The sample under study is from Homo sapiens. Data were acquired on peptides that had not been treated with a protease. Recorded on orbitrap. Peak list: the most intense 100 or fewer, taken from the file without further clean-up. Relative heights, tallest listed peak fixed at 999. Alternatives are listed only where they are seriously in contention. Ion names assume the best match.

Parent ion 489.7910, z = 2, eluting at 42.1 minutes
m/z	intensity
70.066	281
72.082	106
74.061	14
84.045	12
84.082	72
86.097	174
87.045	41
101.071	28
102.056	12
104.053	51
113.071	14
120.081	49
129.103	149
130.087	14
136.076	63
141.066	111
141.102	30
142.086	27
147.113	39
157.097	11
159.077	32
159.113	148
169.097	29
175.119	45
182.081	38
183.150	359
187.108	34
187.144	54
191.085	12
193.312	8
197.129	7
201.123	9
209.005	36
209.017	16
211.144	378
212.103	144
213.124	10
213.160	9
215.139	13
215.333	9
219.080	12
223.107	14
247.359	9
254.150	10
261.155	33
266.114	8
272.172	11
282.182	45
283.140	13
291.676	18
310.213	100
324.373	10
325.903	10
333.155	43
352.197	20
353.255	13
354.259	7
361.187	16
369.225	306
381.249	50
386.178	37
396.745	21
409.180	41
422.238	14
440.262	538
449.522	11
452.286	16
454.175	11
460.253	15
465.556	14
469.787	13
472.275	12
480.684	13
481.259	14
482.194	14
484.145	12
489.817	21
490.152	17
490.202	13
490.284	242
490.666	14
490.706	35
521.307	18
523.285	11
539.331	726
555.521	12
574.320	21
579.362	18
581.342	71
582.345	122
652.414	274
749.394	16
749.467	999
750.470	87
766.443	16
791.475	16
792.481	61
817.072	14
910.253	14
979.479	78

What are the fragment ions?
70.066 immonium P, 72.082 immonium V, 74.061 immonium T, 86.097 immonium L/I, 141.066 b2-18, 141.102 AP-28 internal, 159.077 b2, 169.097 AP internal, 175.119 y1, 183.150 PL-28 internal, 211.144 PL internal, 212.103 b3-18, 213.160 LV internal, 272.172 y2, 282.182 APL internal, 310.213 PLV internal, 352.197 y3-17, 369.225 y3, 381.249 APLV internal, 422.238 b5-18, 440.262 y4, 521.307 b6-18, 539.331 y5, 652.414 y6, 749.467 y7, 750.470 y7 13C

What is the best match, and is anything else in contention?
GTAPLVAPPR - very high, 99%